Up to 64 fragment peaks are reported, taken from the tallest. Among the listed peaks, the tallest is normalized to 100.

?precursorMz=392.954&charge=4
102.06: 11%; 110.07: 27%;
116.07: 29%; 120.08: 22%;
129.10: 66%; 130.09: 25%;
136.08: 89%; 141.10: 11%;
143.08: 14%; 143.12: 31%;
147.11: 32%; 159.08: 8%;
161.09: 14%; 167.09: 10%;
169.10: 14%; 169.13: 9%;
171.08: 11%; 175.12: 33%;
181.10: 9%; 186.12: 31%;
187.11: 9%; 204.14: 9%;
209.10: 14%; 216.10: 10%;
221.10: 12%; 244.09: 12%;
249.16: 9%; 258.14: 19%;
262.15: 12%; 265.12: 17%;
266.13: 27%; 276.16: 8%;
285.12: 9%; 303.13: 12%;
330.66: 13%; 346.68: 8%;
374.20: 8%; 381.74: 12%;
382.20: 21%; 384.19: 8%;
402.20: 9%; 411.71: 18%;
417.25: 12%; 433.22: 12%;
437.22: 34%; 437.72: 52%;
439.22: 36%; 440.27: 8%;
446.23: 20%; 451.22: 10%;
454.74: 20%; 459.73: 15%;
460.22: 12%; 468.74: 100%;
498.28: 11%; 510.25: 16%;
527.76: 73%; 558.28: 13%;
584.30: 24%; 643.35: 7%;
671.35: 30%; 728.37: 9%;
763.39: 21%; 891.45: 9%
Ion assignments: Imm-Y at 136.08, y8++ at 527.76, y7-NH3++ at 437.72, y7-H2O++ at 437.22, y1 at 175.12, Imm-H at 110.07, y9++ at 584.30, y6++ at 382.20, y6 at 763.39, y7++ at 446.23, a2 at 161.09, y2 at 262.15, b3 at 303.13, b2-H2O at 171.08, y4 at 498.28, y7 at 891.45, b3-H2O at 285.12, b4 at 402.20, y5++ at 346.68, b4-H2O at 384.19, a4 at 374.20
Best candidate: STNVIYQAH[Carbamidomethyl]HVSR [probable]; or STNVIYQAHH[Carbamidomethyl]VSR [unlikely]
Positional isomers that this scan does not fully resolve.
Elemental formula: C67H105N23O21
Calculated mass: 1567.7855 Da
Share of listed intensity explained: 38%
Taxon: Equus caballus
Measured neutral mass: 1567.787 Da
Residues whose order the peaks leave open: S1-N3, H10-V11

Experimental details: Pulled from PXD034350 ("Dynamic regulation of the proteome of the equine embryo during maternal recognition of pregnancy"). Sample species: Equus caballus. Experimental condition: material: embryo (conceptus). Protease used: trypsin. For these measurements the instrument was Q Exactive HF and fragmentation was done by HCD.